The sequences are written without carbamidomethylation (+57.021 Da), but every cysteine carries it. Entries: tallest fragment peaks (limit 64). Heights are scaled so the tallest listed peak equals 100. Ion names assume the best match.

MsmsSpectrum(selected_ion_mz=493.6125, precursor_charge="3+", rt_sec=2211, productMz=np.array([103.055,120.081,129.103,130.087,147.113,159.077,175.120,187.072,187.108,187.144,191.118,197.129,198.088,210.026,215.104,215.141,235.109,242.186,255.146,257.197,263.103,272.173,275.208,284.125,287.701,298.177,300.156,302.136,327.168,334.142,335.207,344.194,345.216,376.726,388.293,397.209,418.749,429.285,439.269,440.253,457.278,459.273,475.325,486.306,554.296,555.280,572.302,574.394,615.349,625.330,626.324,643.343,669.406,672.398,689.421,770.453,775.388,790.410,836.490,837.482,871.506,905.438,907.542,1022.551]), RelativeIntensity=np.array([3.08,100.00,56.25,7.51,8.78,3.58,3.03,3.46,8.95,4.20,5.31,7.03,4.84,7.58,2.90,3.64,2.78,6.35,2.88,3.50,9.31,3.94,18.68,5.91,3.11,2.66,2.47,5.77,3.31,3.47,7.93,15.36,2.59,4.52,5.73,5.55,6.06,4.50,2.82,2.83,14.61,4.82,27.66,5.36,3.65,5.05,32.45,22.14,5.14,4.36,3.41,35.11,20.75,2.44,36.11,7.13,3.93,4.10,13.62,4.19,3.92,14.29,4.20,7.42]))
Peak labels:
y1+ +K	147.113
y2+ +K	275.208
y3+ +L	388.293
y4+ +S	475.325
y5+ +V	574.394
y5++	287.701
y6+ +D	689.421
y6++	345.216
y7+ +F	836.490
y7++	418.749
y9+ +DA	1022.551
b4+	344.194
b5+ +I	457.278
b6+ +D	572.302
b7+ +A	643.343
b8+ +F	790.410
b9+ +D	905.438
y1-H2O+	129.103
y1-NH3+	130.087
y2-H2O+	257.197
y6-NH3+	672.398
b3-H2O+	255.146
b4-NH3+	327.168
b5-H2O+	439.269
b5-NH3+	440.253
b6-H2O+	554.296
b6-NH3+	555.280
b7-H2O+	625.330
a5+	429.285
a7+	615.349
internal-SA	159.077
internal-DA	187.072
internal-VS	187.108
internal-DV	215.104
internal-FD-CO	235.109
internal-LK	242.186
internal-FD	263.103
internal-DVS-H2O	284.125
internal-AID	300.156
internal-DVS	302.136
internal-DAF	334.142
imm F	120.081
Suggested sequence: KGSAIDAFDVSLKK
ID confidence: 0.99
Modified residues: none; Monoisotopic mass: 1477.8140 Da; Matched intensity: 81%; From protein: NADP-dependent oxidoreductase domain-containing protein (FUG_LOCUS356229, A0A4E9E2L3); Observed mass: 1477.816 Da; Residues whose order the peaks leave open: K1-A4

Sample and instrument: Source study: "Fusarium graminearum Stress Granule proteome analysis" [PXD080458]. The biological source of the sample is Fusarium graminearum. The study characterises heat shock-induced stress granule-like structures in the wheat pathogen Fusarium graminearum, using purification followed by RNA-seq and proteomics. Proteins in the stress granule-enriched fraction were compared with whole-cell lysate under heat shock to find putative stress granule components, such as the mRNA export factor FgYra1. Experimental condition: extract: stress granule-enriched fraction. Proteolysis was carried out with trypsin. The instrument in this experiment was Q Exactive.